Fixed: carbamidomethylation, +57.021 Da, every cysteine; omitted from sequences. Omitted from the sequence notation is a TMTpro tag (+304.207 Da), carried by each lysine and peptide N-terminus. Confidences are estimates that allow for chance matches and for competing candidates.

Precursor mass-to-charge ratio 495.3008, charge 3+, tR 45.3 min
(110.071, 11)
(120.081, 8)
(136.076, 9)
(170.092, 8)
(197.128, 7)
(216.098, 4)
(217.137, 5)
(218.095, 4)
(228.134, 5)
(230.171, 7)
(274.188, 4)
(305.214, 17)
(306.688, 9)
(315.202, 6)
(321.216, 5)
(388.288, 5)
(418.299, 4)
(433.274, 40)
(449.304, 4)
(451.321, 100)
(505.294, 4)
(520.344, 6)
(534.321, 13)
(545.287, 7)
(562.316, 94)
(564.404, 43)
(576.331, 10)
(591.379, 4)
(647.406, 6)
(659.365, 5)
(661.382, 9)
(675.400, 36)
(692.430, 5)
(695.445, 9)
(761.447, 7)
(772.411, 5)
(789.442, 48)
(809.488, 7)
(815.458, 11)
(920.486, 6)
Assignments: [(451.321, "y1 +K"), (564.404, "y2 +L"), (695.445, "y3 +M"), (809.488, "y4 +N"), (433.274, "b1 +Q"), (562.316, "b2 +E"), (675.400, "b3 +I"), (789.442, "b4 +N"), (920.486, "b5 +M"), (545.287, "b2-NH3"), (772.411, "b4-NH3"), (534.321, "a2"), (647.406, "a3"), (761.447, "a4"), (228.134, "int IN"), (305.214, "intact tag")]
Candidates:
#1 QEINMLK | 99%
Modified residues: only the fixed ones | Calculated mass: 1482.8725 Da | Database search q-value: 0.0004

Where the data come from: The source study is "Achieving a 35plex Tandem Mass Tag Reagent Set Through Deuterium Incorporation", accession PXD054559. Species: Homo sapiens. Experimental condition: material: cells. Cleaved with trypsin. The fragmentation method was HCD.